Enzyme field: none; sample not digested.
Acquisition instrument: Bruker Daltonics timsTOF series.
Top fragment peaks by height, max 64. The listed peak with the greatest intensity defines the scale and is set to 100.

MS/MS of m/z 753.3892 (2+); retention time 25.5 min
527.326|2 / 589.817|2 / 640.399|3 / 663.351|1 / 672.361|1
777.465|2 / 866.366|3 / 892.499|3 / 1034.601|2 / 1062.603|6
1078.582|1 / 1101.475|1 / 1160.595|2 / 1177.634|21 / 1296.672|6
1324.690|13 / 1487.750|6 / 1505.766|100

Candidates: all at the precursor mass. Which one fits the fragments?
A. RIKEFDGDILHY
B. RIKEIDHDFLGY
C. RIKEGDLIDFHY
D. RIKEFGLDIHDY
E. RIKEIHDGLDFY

E
Compare the matched b and y ions: 2 for A, 5 for B, 2 for C, 2 for D and 8 for E.

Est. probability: 99%
Assigned peaks: 527.326 is b4; 640.399 is b5; 777.465 is b6; 866.366 is y7; 892.499 is b7; 1034.601 is a9; 1062.603 is b9; 1160.595 is b10-NH3; 1177.634 is b10; 1324.690 is b11; 1505.766 is precursor